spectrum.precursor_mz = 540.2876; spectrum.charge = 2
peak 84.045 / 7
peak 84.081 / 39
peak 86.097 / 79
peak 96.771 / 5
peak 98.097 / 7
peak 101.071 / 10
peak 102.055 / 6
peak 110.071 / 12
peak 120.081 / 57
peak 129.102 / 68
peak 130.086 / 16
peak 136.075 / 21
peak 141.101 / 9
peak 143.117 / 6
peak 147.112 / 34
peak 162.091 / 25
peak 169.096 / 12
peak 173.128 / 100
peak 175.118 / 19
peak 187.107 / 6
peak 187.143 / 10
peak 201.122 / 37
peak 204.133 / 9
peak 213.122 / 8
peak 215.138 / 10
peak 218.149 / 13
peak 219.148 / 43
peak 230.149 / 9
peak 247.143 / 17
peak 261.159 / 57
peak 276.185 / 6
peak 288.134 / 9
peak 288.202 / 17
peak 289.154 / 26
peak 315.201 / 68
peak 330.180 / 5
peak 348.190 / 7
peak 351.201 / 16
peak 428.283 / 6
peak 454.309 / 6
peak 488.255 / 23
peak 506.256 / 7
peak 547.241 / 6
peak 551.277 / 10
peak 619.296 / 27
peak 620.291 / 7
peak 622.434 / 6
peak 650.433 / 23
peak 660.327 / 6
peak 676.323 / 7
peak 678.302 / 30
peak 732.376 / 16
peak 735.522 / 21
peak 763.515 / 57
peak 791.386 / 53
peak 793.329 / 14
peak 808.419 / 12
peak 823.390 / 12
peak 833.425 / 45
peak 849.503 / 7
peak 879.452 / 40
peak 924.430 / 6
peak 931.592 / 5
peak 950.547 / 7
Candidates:
1) FVTLMGQGAR	99%
Mods: none; Matched intensity: 26%
Peak assignments:
mz,ion
84.045,imm(Q-NH3)
86.097,imm(L/I)
101.071,imm(Q)
120.081,imm(F)
175.118,y1
219.148,a2
247.143,b2
330.180,b3-H2O
348.190,b3
488.255,y5
619.296,y6
732.376,y7
833.425,y8

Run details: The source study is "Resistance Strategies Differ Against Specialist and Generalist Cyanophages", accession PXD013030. Experimental condition: organism: Synechococcus; treatment: cyanophage infection. Cleaved with trypsin. These are HCD spectra acquired on Q Exactive.